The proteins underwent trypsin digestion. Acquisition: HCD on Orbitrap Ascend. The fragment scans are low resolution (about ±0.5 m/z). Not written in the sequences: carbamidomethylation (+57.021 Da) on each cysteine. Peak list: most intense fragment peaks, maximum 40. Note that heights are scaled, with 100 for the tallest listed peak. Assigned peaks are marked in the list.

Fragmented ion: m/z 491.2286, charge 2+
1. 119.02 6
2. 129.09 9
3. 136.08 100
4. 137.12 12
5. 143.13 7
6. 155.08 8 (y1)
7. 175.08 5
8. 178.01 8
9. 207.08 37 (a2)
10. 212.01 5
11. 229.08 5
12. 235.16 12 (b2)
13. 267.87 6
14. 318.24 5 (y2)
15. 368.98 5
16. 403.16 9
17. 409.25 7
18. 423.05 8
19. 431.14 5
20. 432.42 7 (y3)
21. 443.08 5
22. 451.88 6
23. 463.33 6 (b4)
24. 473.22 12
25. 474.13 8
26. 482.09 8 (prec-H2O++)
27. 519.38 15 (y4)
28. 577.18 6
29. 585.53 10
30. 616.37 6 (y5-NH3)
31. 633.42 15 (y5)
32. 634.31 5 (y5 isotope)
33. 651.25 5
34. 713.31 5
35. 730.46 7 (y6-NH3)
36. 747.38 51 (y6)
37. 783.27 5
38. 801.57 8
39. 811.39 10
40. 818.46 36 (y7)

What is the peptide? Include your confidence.
YANNSNYK(+8.01) (prob. 0.99)

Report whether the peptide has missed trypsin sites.
No missed sites.

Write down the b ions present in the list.
b2 and b4.

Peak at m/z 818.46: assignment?
That peak, m/z 818.46, is y7: the last 7 residues (ANNSNYK), charge 1+.

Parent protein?
Protein mago nashi homolog 2 (MAGOHB, Q96A72), residues 36 to 43; the same sequence is also encoded elsewhere (other genes: 1).